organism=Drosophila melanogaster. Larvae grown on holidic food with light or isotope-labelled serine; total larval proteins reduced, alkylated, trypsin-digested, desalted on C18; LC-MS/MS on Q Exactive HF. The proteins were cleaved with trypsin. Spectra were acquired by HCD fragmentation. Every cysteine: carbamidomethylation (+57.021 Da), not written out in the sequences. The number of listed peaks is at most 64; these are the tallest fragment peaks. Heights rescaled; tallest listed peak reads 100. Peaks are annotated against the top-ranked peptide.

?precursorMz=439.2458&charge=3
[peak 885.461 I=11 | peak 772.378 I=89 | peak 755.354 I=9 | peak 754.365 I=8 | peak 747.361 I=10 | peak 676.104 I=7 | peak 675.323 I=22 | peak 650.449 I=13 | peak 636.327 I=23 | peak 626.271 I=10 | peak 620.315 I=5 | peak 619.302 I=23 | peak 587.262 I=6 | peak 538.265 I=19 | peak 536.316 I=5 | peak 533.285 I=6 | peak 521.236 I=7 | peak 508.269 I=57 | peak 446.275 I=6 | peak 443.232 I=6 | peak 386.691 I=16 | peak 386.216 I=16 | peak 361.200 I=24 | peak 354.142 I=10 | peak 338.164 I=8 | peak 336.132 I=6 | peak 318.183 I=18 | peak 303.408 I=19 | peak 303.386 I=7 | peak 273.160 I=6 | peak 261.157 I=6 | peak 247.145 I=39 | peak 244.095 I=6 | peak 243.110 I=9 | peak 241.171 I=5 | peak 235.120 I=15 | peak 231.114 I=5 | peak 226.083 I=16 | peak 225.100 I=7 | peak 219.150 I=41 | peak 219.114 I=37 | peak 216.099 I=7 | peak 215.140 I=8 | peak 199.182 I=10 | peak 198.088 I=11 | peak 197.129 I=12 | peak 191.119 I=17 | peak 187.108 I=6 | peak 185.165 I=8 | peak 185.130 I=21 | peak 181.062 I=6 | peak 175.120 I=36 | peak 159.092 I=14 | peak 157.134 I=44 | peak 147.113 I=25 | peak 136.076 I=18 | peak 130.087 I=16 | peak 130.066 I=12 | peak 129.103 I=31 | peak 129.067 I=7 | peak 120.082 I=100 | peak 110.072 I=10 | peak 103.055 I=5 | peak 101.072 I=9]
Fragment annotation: imm(H) = 110.072 | imm(F) = 120.082 | y1-18 = 129.103 | y1-17 = 130.087 | imm(Y) = 136.076 | y1 = 147.113 | a2 = 157.134 | b2 = 185.130 | int(AFV) = 318.183 | y5^2 = 338.164 | y6^2 = 386.691 | y7^2 = 443.232 | y4-17 = 521.236 | y4 = 538.265 | int(PHNNY) = 626.271 | y5 = 675.323 | y6-17 = 755.354 | y6 = 772.378 | y7 = 885.461
Matches:
1. LAFVLPHNNYK (high)
Chemical formula: C63H94N16O15
Monoisotopic mass: 1314.7085 Da
Mass error: +5.4 ppm
Share of listed intensity explained: 44%
Cleavages seen: 6 of 10
Source protein: Venom dipeptidyl peptidase 4 (ome, A2RVG6)
Residues: 624-634
Organism: Drosophila melanogaster
Measured neutral mass: 1314.716 Da
Stretches of unproven order: L1-A2, F3-V4, N8-Y10